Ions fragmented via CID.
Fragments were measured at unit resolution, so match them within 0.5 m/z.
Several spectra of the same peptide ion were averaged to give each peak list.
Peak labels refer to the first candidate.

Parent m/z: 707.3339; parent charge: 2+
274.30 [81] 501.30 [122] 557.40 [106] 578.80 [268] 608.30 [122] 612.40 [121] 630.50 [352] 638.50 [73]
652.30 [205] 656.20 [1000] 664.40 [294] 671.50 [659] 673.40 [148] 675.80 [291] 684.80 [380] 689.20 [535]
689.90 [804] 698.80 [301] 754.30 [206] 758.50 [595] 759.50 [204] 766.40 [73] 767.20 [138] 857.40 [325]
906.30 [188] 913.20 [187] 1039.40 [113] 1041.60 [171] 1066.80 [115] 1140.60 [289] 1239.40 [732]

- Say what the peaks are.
  y2	274.30
y4	501.30
y5	630.50
y6	758.50
y7	857.40
y11(2+)	652.30
b5	557.40
b6	656.20
b8	913.20
b10	1140.60
b11	1239.40
y5-H2O	612.40
b6-H2O	638.50
b7-H2O	766.40
b7-NH3	767.20
y9-H2O or b9	1041.60
precursor-H2O(2+)	698.80
y6 isotope	759.50

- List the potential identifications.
  Q(pyro)ENSDVQEQVVR
Confidence: 0.99

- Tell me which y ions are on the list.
  y2, y4, y5, y6, y7 and y11.

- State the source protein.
  Cullin-4 (pcu4, O14122), residues 654 to 665.

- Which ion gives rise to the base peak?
  Ion b6 is the peak at m/z 656.20: the first 6 residues (QENSDV), charge 1+.